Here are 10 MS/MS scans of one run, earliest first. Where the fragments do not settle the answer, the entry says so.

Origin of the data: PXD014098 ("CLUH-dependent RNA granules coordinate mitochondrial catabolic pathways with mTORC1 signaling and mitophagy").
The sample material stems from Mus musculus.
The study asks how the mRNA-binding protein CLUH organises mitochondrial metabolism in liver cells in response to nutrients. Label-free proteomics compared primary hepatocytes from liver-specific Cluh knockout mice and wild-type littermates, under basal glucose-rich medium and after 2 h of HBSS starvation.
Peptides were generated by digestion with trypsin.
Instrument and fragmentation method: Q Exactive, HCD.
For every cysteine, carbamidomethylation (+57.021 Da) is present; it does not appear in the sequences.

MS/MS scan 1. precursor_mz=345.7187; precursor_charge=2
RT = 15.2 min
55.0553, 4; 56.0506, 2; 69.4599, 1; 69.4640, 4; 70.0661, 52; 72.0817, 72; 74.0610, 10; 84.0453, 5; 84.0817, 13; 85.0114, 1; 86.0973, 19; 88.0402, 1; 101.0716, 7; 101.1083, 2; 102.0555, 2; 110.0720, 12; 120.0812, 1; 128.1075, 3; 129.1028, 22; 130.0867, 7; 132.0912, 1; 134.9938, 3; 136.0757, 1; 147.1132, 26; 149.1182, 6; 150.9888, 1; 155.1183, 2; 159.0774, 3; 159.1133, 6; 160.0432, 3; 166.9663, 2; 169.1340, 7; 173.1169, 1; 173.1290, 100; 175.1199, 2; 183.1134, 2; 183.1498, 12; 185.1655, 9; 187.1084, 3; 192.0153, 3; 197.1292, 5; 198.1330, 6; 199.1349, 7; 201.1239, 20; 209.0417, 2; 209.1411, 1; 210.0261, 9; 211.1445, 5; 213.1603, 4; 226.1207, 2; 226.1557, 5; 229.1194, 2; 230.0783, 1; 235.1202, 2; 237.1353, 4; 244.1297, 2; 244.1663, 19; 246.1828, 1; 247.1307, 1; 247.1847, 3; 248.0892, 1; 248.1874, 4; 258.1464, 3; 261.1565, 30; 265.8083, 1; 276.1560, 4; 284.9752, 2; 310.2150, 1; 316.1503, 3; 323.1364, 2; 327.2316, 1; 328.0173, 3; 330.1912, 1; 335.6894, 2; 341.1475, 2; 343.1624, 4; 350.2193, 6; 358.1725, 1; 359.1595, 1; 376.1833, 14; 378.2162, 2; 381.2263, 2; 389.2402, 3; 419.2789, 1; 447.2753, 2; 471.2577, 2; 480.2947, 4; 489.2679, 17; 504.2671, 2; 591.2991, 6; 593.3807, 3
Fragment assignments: none
Proposed peptide: unidentified

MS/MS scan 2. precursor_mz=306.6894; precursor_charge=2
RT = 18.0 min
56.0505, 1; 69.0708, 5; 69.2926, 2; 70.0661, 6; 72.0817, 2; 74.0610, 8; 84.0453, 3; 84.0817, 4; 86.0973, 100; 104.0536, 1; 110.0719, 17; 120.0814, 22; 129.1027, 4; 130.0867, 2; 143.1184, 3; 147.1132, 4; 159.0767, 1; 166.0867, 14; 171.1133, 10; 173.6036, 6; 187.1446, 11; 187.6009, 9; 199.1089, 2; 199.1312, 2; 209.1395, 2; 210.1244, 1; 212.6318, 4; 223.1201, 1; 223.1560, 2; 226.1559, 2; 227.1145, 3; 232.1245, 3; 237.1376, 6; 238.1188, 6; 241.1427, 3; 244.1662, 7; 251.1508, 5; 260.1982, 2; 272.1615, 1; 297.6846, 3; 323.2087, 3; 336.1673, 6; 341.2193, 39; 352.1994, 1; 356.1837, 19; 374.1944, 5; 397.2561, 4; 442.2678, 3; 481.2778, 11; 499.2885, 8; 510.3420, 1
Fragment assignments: none
Proposed peptide: no reliable match

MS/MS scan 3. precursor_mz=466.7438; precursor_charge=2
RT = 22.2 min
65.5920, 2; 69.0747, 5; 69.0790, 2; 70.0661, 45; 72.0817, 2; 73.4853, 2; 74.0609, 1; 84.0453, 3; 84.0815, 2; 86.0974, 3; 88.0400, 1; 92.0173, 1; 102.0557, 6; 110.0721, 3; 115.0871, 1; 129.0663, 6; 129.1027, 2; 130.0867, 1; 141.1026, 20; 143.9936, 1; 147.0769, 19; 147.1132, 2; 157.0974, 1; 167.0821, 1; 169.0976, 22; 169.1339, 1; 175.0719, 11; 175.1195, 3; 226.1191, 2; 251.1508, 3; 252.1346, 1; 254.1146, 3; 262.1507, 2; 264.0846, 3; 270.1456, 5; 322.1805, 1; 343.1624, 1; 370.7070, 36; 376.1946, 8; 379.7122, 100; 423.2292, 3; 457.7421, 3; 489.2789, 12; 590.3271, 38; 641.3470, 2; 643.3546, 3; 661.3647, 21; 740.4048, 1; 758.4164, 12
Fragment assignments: immonium T at 74.0609; immonium E-H2O at 84.0453; immonium L/I at 86.0974; a1 at 102.0557; y1 at 175.1195; b3-H2O at 254.1146; y2 at 262.1507; y7-H2O++ at 322.1805; b4 at 343.1624; parent-H2O++ at 457.7421; y6 at 590.3271; y7-H2O at 643.3546; y7 at 661.3647
Proposed peptide: EAAAGLGTSR 0.40; else something unlisted 0.60

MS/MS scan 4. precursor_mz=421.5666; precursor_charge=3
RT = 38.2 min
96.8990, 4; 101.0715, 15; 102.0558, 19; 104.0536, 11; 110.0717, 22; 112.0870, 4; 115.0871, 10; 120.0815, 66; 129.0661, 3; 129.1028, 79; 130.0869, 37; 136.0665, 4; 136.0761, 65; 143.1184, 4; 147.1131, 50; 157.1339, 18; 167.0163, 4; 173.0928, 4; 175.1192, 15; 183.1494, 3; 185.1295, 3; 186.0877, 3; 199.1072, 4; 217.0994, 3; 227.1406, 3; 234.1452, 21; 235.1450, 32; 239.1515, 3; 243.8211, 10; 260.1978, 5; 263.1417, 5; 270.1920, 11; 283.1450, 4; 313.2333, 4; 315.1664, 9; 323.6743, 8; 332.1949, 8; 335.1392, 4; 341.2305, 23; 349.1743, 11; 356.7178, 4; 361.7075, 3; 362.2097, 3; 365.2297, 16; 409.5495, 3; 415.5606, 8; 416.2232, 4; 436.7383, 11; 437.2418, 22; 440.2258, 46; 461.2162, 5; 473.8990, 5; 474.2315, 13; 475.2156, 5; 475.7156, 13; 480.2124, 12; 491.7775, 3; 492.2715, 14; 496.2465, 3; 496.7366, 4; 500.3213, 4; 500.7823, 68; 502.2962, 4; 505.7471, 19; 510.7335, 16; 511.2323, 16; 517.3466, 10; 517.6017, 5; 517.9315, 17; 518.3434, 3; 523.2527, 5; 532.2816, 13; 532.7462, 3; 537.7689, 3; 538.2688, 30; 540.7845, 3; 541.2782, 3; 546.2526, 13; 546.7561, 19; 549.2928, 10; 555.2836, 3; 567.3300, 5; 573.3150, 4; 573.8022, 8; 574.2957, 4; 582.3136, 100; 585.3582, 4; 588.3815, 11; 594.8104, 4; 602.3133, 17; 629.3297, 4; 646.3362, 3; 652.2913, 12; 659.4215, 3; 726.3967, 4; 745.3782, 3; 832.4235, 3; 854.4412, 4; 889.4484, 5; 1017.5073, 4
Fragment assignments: immonium Q at 101.0715; immonium E at 102.0558; immonium R-NH3 at 112.0870; y1-H2O at 129.1028; y1-NH3 at 130.0869; immonium Y at 136.0761; y1 at 147.1131; a2 at 235.1450; b2 at 263.1417; y3-NH3 at 315.1664; y3 at 332.1949; b3 at 362.2097; parent-H2O+++ at 415.5606; y10-H2O++ at 491.7775; y10-NH3++ at 492.2715; y10++ at 500.7823; y5 at 502.2962; y11-H2O++ at 573.3150; y11-NH3++ at 573.8022; y11++ at 582.3136; y8 at 745.3782
Proposed peptide: VYVRGGEGLGQK 0.85; else something unlisted 0.15

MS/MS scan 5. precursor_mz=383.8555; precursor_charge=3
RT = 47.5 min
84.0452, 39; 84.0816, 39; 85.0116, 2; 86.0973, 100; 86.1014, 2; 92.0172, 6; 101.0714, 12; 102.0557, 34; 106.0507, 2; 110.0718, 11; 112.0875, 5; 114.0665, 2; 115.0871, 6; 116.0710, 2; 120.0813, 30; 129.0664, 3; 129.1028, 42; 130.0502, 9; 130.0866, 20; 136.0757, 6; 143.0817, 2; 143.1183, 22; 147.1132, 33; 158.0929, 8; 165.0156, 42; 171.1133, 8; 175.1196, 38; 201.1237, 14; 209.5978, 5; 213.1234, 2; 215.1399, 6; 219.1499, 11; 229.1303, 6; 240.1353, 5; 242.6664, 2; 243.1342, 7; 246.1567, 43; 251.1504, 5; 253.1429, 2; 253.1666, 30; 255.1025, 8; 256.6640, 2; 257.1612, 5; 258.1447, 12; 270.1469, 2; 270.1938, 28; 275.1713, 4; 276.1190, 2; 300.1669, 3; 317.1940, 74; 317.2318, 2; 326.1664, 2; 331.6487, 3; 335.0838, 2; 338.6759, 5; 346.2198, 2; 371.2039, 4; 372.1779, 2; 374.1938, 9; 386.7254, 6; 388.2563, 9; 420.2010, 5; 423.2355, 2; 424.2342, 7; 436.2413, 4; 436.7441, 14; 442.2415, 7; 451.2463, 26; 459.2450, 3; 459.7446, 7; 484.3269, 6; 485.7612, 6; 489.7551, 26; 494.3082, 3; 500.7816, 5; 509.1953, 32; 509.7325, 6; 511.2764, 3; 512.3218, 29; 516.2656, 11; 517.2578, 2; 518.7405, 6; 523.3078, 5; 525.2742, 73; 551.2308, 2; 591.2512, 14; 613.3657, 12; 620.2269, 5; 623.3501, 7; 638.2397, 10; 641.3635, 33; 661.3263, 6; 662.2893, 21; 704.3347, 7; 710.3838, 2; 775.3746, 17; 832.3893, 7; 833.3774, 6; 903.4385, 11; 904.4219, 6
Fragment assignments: none
Proposed peptide: unidentified

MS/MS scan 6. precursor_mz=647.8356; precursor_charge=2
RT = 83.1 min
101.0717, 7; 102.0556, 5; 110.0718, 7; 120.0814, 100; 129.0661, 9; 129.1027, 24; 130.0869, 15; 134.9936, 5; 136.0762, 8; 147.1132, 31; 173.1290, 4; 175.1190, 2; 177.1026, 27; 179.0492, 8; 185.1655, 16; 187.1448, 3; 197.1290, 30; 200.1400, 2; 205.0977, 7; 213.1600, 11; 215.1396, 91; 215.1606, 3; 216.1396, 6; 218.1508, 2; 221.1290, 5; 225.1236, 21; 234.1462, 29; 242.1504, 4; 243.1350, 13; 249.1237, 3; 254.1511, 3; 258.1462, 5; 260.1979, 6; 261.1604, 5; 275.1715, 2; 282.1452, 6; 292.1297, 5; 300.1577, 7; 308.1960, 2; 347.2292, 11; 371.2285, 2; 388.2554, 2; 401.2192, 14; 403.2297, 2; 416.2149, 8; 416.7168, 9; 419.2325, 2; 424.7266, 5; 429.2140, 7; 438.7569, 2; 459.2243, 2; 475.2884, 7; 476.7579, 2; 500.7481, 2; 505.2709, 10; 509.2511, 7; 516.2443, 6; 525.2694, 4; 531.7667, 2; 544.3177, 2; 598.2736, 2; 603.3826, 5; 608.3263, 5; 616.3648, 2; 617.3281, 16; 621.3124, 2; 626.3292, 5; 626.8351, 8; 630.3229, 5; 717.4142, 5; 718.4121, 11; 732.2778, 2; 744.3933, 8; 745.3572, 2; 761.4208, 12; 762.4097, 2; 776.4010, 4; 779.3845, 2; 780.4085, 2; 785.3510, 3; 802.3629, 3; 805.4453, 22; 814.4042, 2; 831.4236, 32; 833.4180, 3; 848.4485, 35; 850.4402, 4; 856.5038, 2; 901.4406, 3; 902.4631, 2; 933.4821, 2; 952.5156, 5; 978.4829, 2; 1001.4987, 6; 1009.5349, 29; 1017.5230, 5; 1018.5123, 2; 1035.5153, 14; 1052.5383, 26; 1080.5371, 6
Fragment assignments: none
Proposed peptide: not identified

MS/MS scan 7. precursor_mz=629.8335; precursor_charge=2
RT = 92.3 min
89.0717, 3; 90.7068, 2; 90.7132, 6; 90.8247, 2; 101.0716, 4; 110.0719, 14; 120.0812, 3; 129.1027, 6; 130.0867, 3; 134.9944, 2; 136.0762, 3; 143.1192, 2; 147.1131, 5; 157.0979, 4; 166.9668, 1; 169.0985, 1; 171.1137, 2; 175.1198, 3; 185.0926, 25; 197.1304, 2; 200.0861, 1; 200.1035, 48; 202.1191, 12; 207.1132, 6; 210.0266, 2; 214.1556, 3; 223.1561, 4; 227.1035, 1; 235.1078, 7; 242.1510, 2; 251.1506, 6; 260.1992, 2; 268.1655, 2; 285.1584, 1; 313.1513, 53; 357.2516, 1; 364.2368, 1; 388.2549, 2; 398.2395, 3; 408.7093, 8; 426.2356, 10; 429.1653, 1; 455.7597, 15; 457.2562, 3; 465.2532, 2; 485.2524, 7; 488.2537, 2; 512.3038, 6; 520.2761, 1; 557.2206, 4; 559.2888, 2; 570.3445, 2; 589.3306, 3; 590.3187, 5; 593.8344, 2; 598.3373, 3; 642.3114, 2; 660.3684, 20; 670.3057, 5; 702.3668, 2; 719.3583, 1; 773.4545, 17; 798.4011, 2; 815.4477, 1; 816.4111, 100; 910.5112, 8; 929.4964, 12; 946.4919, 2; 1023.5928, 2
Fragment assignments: none
Proposed peptide: no peptide assigned

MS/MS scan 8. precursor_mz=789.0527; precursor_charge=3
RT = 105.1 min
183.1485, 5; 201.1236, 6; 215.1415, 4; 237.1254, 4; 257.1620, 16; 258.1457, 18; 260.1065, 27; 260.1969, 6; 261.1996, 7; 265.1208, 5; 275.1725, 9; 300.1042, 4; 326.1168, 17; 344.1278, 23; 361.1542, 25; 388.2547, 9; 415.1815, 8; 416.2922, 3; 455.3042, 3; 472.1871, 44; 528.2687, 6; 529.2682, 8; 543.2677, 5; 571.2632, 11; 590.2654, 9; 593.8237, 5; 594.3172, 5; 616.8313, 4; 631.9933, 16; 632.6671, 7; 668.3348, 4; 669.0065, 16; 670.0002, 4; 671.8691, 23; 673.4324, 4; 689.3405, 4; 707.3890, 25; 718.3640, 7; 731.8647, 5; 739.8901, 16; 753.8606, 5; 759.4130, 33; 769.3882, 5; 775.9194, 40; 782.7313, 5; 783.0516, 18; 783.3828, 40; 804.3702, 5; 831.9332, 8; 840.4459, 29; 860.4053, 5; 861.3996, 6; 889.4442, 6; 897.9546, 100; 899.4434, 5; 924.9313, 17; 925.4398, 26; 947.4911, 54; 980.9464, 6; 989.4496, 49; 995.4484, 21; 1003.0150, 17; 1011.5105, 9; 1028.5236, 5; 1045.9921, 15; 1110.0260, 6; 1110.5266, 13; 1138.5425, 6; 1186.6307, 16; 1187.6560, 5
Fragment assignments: none
Proposed peptide: no reliable match

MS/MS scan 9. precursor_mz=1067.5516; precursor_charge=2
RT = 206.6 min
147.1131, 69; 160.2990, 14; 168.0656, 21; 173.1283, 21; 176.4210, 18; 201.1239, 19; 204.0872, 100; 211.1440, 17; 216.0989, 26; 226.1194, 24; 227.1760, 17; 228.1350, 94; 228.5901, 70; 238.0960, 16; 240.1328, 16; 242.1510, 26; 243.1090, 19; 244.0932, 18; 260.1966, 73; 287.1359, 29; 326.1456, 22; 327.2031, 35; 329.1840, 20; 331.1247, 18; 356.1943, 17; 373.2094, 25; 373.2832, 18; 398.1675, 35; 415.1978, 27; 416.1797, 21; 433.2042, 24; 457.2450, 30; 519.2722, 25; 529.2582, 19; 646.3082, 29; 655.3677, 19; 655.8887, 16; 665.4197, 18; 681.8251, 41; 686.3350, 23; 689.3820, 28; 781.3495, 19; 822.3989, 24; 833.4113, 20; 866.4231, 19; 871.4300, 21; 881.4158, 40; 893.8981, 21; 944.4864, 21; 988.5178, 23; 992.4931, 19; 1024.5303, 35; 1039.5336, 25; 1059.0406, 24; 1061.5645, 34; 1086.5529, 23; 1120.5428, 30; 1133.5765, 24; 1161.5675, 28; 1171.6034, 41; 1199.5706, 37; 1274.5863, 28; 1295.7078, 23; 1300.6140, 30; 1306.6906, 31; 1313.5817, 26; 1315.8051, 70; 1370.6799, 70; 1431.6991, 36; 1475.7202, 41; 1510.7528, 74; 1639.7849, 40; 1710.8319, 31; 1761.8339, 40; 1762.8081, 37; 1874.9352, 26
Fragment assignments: y1 at 147.1131; a2 at 173.1283; b2 at 201.1239; y2 at 260.1966; b3 at 329.1840; y3 at 373.2832; b15++ at 881.4158; parent-NH3++ at 1059.0406; b10 at 1171.6034; b12 at 1431.6991; b15 at 1761.8339; b16 at 1874.9352
Proposed peptide: SLQLLMDRVDEMSQDIIK 0.70; else something unlisted 0.30

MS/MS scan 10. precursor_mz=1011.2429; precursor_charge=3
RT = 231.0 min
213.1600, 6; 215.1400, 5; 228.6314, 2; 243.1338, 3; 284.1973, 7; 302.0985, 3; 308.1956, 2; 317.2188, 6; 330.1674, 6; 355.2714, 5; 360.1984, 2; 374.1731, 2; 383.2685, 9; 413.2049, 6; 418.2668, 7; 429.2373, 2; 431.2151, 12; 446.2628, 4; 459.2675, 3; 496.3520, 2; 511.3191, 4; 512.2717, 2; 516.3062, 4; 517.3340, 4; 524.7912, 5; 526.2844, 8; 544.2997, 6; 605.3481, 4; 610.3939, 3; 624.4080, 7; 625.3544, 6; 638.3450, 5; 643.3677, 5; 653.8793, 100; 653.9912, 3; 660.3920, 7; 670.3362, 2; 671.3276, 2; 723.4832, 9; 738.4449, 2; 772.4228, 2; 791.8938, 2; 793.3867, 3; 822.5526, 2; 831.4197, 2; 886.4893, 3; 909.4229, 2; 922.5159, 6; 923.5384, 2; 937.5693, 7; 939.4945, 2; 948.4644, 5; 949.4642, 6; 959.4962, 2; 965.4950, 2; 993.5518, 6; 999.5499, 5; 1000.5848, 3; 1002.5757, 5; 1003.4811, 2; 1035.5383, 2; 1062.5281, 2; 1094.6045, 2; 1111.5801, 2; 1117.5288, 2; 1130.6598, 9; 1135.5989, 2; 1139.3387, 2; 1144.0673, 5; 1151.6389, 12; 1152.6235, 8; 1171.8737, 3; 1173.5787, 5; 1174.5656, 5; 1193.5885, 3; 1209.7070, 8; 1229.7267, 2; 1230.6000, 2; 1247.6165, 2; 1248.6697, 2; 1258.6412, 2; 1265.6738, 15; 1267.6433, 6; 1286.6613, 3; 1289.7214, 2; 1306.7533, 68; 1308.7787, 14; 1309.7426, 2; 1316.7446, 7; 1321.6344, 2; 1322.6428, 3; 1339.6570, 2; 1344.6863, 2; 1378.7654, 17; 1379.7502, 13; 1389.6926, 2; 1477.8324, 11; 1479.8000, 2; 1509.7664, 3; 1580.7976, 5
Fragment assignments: none
Proposed peptide: no peptide assigned